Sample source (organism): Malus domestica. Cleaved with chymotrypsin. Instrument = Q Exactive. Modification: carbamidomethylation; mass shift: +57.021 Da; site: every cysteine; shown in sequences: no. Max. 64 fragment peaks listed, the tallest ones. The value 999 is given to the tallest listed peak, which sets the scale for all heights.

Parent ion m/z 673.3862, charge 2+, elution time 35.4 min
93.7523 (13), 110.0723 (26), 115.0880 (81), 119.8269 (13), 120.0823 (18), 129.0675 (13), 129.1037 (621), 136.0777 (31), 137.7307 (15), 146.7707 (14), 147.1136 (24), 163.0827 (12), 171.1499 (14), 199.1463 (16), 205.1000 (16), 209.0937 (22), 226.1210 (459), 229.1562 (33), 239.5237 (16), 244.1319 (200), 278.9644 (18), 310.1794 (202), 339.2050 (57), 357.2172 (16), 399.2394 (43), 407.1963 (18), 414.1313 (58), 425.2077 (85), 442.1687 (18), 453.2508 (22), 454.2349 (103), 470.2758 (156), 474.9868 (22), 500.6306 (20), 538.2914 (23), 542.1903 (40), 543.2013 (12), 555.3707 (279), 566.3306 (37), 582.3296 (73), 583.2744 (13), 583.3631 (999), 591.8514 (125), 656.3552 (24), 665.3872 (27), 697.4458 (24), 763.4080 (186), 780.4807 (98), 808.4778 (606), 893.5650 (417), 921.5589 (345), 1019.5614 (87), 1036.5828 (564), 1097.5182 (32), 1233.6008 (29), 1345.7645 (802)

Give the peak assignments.
y2 +KY: 310.1794
y3 +D: 425.2077
y4 +I: 538.2914
y6 +PQ: 763.4080
b3 +RIE: 399.2394
b4 +A: 470.2758
b5 +I: 583.3631
b7 +PQ: 808.4778
b8 +I: 921.5589
b9 +D: 1036.5828
y3-H2O: 407.1963
b4-NH3: 453.2508
b5-NH3: 566.3306
b9-NH3: 1019.5614
a5: 555.3707
a7: 780.4807
a8: 893.5650
precursor: 1345.7645
PQ internal: 226.1210
DK internal: 244.1319
IPQ internal: 339.2050
IDK internal: 357.2172
PQID internal: 454.2349
PQIDK internal: 582.3296
Imm-Y: 136.0777

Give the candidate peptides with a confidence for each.
RIEAIPQIDKY
How sure: 0.99